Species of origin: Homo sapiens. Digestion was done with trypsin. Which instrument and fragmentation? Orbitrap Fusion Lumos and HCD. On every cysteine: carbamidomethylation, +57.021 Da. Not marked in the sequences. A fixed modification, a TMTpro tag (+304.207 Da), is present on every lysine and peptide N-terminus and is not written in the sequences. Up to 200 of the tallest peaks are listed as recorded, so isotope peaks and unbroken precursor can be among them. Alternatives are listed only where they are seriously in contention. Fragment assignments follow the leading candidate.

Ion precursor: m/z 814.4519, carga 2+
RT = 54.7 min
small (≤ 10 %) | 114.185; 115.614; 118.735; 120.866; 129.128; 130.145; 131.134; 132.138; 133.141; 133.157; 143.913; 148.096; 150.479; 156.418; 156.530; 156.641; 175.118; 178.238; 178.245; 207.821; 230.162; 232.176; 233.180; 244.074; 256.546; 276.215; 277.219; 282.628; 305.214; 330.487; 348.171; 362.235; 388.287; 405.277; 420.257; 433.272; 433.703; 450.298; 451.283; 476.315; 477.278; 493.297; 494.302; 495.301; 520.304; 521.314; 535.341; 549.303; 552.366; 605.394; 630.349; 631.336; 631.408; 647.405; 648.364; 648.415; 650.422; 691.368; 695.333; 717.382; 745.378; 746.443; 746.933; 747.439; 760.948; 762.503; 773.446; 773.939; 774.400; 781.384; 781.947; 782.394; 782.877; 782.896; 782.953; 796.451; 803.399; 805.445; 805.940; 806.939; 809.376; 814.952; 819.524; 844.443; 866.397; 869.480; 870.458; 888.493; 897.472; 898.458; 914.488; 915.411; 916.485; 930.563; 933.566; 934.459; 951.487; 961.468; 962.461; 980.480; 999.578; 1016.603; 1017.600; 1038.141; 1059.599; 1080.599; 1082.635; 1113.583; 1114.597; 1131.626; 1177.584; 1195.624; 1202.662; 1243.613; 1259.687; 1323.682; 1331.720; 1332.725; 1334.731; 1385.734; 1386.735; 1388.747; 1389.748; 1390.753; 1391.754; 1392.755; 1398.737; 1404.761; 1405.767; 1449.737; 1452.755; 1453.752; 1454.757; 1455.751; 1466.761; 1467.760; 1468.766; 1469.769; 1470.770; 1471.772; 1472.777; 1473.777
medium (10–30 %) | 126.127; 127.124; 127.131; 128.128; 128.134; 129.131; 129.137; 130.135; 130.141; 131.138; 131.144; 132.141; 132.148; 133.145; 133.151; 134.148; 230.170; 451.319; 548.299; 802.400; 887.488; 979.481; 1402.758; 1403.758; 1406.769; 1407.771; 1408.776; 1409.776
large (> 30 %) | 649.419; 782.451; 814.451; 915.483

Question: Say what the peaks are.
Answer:
451.32: y1
552.37: y2
649.42: y3
762.50: y4
819.52: y5
933.57: y6
1080.60: y7
1195.62: y8
362.24: b1
433.27: b2
548.30: b3
695.33: b4
809.38: b5
866.40: b6
979.48: b7
1177.58: b9
535.34: y2-17
631.41: y3-18
1016.60: y7-64
1131.63: y8-64
1202.66: y9-64
631.34: b4-64
745.38: b5-64
802.40: b6-64
915.48: b7-64
961.47: b7-18
1113.58: b9-64
405.28: a2
520.30: a3
781.38: a5
951.49: a7
782.45: parent-64(2+)
805.45: parent-18(2+)
805.94: parent-17(2+)
814.45: parent(2+)
305.21: tag ion
126.13: tag reporter
127.12: tag reporter
127.13: tag reporter
128.13: tag reporter
128.13: tag reporter
129.13: tag reporter
129.13: tag reporter
129.14: tag reporter
130.14: tag reporter
130.14: tag reporter
130.15: tag reporter
131.13: tag reporter
131.14: tag reporter
131.14: tag reporter
132.14: tag reporter
132.14: tag reporter
132.15: tag reporter
133.14: tag reporter
133.15: tag reporter
133.15: tag reporter
133.16: tag reporter
134.15: tag reporter
549.30: b3 13C
650.42: y3 13C
782.95: parent-64(2+) 13C
803.40: b6-64 13C
814.95: parent(2+) 13C
916.49: b7-64 13C
980.48: b7 13C
1017.60: y7-64 13C

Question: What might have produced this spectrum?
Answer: GADM(+15.99)NGLPTK
Match probability: 99%
Alternative assignments: none close